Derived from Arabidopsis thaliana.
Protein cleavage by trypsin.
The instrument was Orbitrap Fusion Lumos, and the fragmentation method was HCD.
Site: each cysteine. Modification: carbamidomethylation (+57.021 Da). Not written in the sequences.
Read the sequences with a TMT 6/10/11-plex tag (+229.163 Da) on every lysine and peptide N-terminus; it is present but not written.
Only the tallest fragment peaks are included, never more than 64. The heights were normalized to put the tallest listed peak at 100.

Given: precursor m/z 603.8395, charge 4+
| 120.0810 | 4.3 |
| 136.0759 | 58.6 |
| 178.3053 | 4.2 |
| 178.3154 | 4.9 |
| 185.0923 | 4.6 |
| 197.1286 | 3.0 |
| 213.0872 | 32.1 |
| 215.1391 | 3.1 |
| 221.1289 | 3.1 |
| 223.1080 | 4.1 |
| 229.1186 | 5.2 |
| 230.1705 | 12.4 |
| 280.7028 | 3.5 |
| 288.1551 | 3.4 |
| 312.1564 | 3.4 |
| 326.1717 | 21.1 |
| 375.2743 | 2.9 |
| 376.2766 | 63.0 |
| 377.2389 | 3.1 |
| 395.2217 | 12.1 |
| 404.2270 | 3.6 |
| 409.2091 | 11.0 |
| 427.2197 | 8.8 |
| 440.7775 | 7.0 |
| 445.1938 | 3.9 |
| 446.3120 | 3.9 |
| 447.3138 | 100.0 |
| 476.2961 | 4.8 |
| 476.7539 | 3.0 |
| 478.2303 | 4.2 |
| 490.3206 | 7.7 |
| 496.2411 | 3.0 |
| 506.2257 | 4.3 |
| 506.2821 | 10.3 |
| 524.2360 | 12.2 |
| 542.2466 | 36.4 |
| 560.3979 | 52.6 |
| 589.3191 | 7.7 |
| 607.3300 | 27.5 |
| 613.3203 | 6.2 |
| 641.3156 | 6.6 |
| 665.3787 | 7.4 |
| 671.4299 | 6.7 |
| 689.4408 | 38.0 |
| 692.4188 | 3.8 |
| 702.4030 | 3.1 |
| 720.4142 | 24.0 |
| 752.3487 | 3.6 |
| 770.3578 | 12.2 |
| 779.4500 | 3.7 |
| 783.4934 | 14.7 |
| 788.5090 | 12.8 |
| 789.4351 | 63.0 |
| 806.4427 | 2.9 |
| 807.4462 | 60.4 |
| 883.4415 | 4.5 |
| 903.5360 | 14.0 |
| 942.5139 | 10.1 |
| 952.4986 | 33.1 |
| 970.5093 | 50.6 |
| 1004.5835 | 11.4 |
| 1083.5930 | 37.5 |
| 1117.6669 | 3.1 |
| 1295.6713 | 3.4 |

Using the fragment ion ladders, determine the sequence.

The precursor is at m/z 603.8395, its charge is 4+, and its neutral mass is 2411.329 Da.

y series, C-terminal residue first, counted from water plus a proton (19.018):
y1 376.2766: +357.2588 = K(+229.16)
y2 447.3138: +71.0372 = A
y3 560.3979: +113.0841 = L/I
y4 689.4408: +129.0429 = E
y5 788.5090: +99.0682 = V
y6 903.5360: +115.0270 = D
y7 1004.5835: +101.0475 = T
y8 1117.6669: +113.0834 = L/I
Remainder from the last y ion to MH+: 1294.67 = a stretch of undetermined residues

b ladder as read from the N-terminus, with a proton (1.007) as the base:
b1 377.2389: +376.2316 = F with the terminal +229.16
b2 506.2821: +129.0432 = E
b3 607.3300: +101.0479 = T
b4 720.4142: +113.0842 = L/I
b5 807.4462: +87.0320 = S
b6 970.5093: +163.0631 = Y
b7 1083.5930: +113.0837 = L/I
b9 1295.6713: +212.0783 = a mass that would fit D + P

Result: FETLSYL[212.0783]LTDVELAK, incomplete where a mass is shown. I and L are not distinguished.

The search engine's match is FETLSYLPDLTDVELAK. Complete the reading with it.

Gap 212.0783 -> PD (212.080)
Peptide mass: 2411.324 Da (calculated).

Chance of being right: 99%
Assigned peaks: 447.3138: y2, 376.2766: y1, 789.4351: b5-H2O, 807.4462: b5, 136.0759: imm Y, 560.3979: y3, 970.5093: b6, 689.4408: y4, 1083.5930: b7, 542.2466: PDLTD internal, 952.4986: b6-H2O, 213.0872: PD internal, 607.3300: b3, 720.4142: b4, 326.1717: LPD internal, 903.5360: y6, 788.5090: y5, 230.1705: intact tag, 1004.5835: y7, 506.2821: b2, 942.5139: a6, 427.2197: PDLT internal, 589.3191: b3-H2O, 665.3787: y10 2+, 671.4299: y4-H2O, 641.3156: PDLTDV internal, 229.1186: DL internal, 185.0923: PD-CO internal, 120.0810: imm F, 445.1938: DLTD internal, 692.4188: a4, 779.4500: a5, 280.7028: y3 2+, 1295.6713: b9, 702.4030: b4-H2O, 1117.6669: y8, 215.1391: TL internal, 377.2389: b1, 197.1286: TL-H2O internal